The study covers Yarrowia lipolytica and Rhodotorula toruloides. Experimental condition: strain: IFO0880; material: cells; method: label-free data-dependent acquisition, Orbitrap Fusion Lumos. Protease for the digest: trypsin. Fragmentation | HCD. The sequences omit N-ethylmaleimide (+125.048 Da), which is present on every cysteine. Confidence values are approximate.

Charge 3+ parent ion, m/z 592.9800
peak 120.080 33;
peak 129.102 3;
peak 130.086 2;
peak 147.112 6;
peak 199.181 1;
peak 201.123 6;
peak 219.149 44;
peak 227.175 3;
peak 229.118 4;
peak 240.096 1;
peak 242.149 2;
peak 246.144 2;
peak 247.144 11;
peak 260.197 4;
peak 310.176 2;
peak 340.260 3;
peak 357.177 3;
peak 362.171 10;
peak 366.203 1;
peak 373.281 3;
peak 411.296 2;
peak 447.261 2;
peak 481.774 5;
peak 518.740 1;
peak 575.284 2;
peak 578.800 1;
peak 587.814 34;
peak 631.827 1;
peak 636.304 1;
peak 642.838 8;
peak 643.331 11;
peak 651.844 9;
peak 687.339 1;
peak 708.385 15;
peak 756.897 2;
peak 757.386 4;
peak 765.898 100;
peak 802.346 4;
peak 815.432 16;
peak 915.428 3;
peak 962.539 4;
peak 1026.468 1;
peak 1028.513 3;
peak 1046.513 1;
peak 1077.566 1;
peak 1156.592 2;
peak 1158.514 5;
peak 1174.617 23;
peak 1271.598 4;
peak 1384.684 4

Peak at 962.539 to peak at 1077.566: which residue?
A gap of 115.027 fits aspartate (D), residue mass 115.027.

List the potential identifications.
FVDLQPDGNRFDILK [near certain]

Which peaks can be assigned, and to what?
147.112 [y1 +K], 260.197 [y2 +L], 373.281 [y3 +I], 962.539 [y8], 481.774 [y8(2+)], 1077.566 [y9 +D], 1174.617 [y10 +P], 587.814 [y10(2+)], 651.844 [y11(2+) +Q], 708.385 [y12(2+) +L], 765.898 [y13(2+) +D], 815.432 [y14(2+) +V], 247.144 [b2 +FV], 362.171 [b3 +D], 129.102 [y1-H2O], 130.086 [y1-NH3], 642.838 [y11-H2O(2+)], 643.331 [y11-NH3(2+)], 756.897 [y13-H2O(2+)], 757.386 [y13-NH3(2+)], 219.149 [a2], 199.181 [internal IL-CO], 201.123 [internal DL-CO], 227.175 [internal IL], 229.118 [internal DL], 242.149 [internal LQ], 357.177 [internal DLQ], 120.080 [immonium F]

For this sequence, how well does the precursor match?
The theoretical m/z is 592.9808, which gives an error of -1.4 ppm.